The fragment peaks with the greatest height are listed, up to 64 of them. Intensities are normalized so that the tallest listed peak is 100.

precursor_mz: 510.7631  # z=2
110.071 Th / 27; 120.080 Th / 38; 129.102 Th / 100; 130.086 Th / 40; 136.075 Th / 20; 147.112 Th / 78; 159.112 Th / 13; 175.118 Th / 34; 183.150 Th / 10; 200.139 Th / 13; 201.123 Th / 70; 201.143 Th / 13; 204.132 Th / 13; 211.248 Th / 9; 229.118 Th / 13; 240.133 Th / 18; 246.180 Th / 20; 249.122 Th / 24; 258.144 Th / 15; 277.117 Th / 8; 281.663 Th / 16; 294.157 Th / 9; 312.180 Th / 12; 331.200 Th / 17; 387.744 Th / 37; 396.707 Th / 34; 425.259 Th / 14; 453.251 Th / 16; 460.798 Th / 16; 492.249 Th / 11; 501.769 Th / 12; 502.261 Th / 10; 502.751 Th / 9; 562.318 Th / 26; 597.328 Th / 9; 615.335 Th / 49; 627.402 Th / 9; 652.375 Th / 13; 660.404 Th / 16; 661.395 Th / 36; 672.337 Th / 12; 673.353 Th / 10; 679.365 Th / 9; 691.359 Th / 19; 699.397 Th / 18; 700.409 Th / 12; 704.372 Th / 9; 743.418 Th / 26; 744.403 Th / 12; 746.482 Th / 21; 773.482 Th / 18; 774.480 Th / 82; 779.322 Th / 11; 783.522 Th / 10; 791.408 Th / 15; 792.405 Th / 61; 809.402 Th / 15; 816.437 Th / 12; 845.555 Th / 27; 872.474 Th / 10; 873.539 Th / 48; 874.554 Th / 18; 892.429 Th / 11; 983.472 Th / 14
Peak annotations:
175.118 y1+
312.180 y2+
425.259 y3+
562.318 y4+
281.663 y4++
691.359 y5+
792.405 y6+
396.707 y6++
453.251 y7++
229.118 b2+
673.353 y5-H2O+
201.123 a2+
110.071 immonium H
Suggested sequence: DLTEHLHR (99%)
Mods: none
Calculated monoisotopic mass: 1019.5148 Da
Matched intensity: 24%
Backbone bonds with an ion: 7 of 7
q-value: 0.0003
Protein: Lysosomal cobalamin transporter ABCD4 (ABCD4, O14678)
Residues: 114-121
Organism: Homo sapiens
Neutral mass: 1019.512 Da
Order not shown by the fragments: none

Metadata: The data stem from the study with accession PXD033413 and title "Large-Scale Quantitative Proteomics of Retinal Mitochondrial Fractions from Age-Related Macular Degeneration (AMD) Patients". Species of origin: Homo sapiens. Sample conditions: material: retinal pigment epithelium, organelle-enriched fraction; clinical group: early AMD (Minnesota Grading System stage 2). The digestion used trypsin. Data acquired on Orbitrap Fusion Lumos.